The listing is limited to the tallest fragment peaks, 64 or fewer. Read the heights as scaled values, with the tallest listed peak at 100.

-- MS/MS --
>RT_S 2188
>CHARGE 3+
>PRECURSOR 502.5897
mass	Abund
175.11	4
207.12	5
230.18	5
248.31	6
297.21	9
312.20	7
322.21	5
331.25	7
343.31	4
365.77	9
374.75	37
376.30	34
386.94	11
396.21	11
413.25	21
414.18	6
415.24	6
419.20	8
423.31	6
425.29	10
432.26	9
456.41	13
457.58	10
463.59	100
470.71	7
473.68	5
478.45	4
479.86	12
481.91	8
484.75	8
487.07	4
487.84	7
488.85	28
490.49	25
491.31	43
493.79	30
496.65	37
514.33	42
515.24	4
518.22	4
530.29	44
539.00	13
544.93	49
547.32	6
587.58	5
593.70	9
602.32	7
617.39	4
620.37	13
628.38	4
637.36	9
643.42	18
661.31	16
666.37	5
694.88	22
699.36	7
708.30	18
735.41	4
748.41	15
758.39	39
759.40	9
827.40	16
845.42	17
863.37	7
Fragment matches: 175.11 y1 +R, 312.20 y2 +H, 413.25 y3 +T, 207.12 y3 2+, 514.33 y4 +T, 661.31 y5 +F, 331.25 y5 2+, 748.41 y6 +S, 374.75 y6 2+, 863.37 y7 +D, 432.26 y7 2+, 488.85 y8 2+ +L, 415.24 b2 +[TMT6plex]-NA, 530.29 b3 +D, 643.42 b4 +L, 758.39 b5 +D, 845.42 b6 +S, 547.32 b8 2+ +FT, 666.37 b10 2+ +TH, 396.21 y3-NH3, 365.77 y6-H2O 2+, 479.86 y8-H2O 2+, 827.40 b6-H2O, 487.84 b7-H2O 2+, 515.24 y4 isotope, 759.40 b5 isotope
Likeliest peptide: [TMT6plex]-NADLDSFTTHR (0.99)
Modified residues: a TMT 6/10/11-plex tag on the N-terminus; Theoretical neutral mass: 1504.7473 Da; Precursor error: -0.0 ppm; Bonds covered: 9 of 10; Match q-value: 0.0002; Neutral mass: 1504.747 Da; Residues whose order the peaks leave open: N1-A2

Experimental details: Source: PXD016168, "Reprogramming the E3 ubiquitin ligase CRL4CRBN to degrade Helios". The analysed material came from Homo sapiens. Experimental condition: run type: fraction series; strain: Jurkat; material: cells; health: T-cell acute lymphoblastic leukemia cell line; time: 4 hours; tmt channels: vehicle (DMSO) x3, ALV1 1 µM, ALV2 1 µM; fraction: 7. Protease used: trypsin. MS2 spectra: CID, acquired on Orbitrap Fusion Lumos. Fragment masses are of low resolution, good to about 0.5 m/z.